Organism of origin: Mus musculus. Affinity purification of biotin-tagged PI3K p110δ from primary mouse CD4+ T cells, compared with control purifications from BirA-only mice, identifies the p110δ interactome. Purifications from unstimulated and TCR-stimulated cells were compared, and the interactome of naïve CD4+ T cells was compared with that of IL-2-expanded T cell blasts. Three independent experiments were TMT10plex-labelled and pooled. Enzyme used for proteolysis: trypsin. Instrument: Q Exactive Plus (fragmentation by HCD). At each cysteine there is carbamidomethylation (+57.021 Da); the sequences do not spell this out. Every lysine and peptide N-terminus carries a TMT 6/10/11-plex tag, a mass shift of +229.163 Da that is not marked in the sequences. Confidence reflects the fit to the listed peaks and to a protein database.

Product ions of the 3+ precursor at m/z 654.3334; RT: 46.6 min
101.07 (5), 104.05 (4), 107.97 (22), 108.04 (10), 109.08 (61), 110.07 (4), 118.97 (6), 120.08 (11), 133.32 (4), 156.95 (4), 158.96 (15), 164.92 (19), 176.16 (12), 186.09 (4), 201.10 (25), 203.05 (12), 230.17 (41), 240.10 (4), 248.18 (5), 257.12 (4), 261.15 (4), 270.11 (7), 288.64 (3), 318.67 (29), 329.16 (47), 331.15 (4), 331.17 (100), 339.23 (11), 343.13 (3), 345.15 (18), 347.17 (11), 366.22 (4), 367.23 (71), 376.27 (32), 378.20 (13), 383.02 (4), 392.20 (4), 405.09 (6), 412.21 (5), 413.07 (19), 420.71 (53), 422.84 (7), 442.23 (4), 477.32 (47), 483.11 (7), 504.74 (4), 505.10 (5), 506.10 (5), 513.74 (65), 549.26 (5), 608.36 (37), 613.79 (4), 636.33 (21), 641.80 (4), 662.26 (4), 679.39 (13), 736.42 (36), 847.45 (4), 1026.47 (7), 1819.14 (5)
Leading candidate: HPGDFGADAQGAMTK
Confidence in the match: 99%
Mods: only the fixed ones
Chemical formula: C79[13C]8H135N21[15N]2O26S
Calculated monoisotopic mass: 1959.9878 Da
Share of listed intensity explained: 52%
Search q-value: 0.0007
Protein: Myoglobin (MB, P68082)
Residues the ladder does not order: P2-G3, A7-D8
Explained peaks:
101.07 5 Q immonium
104.05 4 M immonium
107.97 22 unassigned
108.04 10 unassigned
109.08 61 unassigned
110.07 4 H immonium
118.97 6 unassigned
120.08 11 F immonium
133.32 4 unassigned
156.95 4 unassigned
158.96 15 unassigned
164.92 19 unassigned
176.16 12 unassigned
186.09 4 QG internal
201.10 25 unassigned
203.05 12 unassigned
230.17 41 tag ion
240.10 4 unassigned
248.18 5 unassigned
257.12 4 AQG internal
261.15 4 b3^2
270.11 7 PGD internal
288.64 3 unassigned
318.67 29 b4^2
329.16 47 unassigned
331.15 4 unassigned
331.17 100 unassigned
339.23 11 a1
343.13 3 unassigned
345.15 18 unassigned
347.17 11 unassigned
366.22 4 unassigned
367.23 71 b1
376.27 32 y1
378.20 13 unassigned
383.02 4 unassigned
392.20 4 b5^2
405.09 6 unassigned
412.21 5 unassigned
413.07 19 unassigned
420.71 53 b6^2
422.84 7 unassigned
442.23 4 unassigned
477.32 47 y2
483.11 7 unassigned
504.74 4 b8-18^2
505.10 5 unassigned
506.10 5 unassigned
513.74 65 b8^2
549.26 5 b9^2
608.36 37 y3
613.79 4 unassigned
636.33 21 b4
641.80 4 b11^2
662.26 4 unassigned
679.39 13 y4
736.42 36 y5
847.45 4 y6-17
1026.47 7 b8
1819.14 5 unassigned